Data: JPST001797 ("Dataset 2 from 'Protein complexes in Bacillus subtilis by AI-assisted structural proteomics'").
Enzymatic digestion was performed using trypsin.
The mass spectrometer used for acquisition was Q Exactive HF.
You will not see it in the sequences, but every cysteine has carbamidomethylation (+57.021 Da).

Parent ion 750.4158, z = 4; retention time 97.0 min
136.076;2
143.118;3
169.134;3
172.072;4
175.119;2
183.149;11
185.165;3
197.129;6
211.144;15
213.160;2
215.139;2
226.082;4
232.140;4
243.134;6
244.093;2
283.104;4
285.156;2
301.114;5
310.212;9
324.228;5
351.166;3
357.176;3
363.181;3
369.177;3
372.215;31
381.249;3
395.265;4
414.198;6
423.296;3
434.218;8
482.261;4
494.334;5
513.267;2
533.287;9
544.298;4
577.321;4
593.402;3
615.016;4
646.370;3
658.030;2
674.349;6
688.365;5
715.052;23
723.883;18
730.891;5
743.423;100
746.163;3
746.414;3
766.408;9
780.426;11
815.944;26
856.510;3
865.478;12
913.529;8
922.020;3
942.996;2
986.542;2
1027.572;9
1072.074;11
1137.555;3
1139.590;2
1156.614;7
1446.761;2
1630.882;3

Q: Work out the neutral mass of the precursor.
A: The expression (m/z − 1.00728) × 4 evaluates to 2997.634 Da.

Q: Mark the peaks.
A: a2 169.134, int(NG) 172.072, y1 175.119, int(PL-CO) 183.149, int(VI-CO) 185.165, b2 197.129, int(PL) 211.144, int(VI) 213.160, int(IE-CO) 215.139, int(EN-H2O) 226.082, y2 232.140, int(IE) 243.134, int(EN) 244.093, int(ENG-H2O) 283.104, int(NGI) 285.156, int(ENG) 301.114, b3 310.212, int(PLI) 324.228, int(IEN) 357.176, y3 363.181, y7++ 372.215, int(GIPL) 381.249, int(PLIA) 395.265, int(IENG) 414.198, b4 423.296, y4 434.218, b5 494.334, y5 533.287, b6 593.402, y6 646.370, b14++ 688.365, b15++ 723.883, y7 743.423, prec-NH3++++ 746.163, prec-NH3++++ 13C 746.414, b16++ 780.426, b17++ 815.944, y8 856.510, b18++ 865.478, y9 913.529, b19++ 922.020, b20++ 986.542, y10 1027.572, b22++ 1072.074, y11-NH3 1139.590, y11 1156.614, b15 1446.761, b17 1630.882

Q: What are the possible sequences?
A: VPLIAVGSIHSADDALAVIENGIPLVAMGR
Confidence: 0.99
Also possible: -

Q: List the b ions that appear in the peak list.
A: b2, b3, b4, b5, b6, b14, b15, b16, b17, b18, b19, b20 and b22.